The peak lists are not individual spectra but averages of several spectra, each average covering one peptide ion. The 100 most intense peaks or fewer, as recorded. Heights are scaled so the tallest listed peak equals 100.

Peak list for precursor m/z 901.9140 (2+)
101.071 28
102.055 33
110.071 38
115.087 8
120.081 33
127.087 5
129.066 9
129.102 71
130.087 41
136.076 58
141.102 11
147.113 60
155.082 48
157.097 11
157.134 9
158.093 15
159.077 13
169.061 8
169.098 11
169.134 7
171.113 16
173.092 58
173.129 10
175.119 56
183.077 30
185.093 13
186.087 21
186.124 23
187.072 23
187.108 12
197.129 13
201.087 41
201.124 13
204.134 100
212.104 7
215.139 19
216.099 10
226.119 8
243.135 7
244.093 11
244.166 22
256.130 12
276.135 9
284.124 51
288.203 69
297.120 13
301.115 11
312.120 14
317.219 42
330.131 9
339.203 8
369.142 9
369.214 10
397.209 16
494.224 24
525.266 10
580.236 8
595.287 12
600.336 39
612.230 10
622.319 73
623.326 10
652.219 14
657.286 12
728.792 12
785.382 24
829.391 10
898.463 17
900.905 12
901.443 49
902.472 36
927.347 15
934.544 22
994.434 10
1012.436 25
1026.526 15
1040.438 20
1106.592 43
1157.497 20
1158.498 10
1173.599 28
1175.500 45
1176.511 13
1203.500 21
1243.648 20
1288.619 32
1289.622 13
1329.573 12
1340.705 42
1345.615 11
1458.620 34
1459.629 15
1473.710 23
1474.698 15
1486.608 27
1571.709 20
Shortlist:
1) EAEGQDFQLYPGELGK with a sodium ion in place of a proton (+21.982 Da); the site is not settled - 0.99
Protein match: Probable Fe(2+)-trafficking protein (yggX, P0A8P3)
Residues: 13-28
What each peak is: Imm-Q at 101.07 | a1 at 102.06 | Imm-F at 120.08 | y1-H2O at 129.10 | y1-NH3 at 130.09 | Imm-Y at 136.08 | y1 at 147.11 | a2 at 173.09 | b2-H2O at 183.08 | y2-H2O at 186.12 | y2-NH3 at 187.11 | b2 at 201.09 | y2 at 204.13 | GQD internal at 301.12 | b3-H2O at 312.12 | y3 at 317.22 | b3 at 330.13 | b4-H2O at 369.14 | y5 at 525.27 | b6-H2O at 612.23 | y6 at 622.32 | y6 M+1 at 623.33 | y7 at 785.38 | y8 at 898.46 | y9 at 1026.53 | y10 at 1173.60 | y11 at 1288.62 | y11 M+1 at 1289.62 | a13 at 1458.62 | a13 M+1 at 1459.63 | y13 at 1473.71 | y13 M+1 at 1474.70 | b13 at 1486.61

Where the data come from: Sample from Escherichia coli. The peptide ions were fragmented by HCD.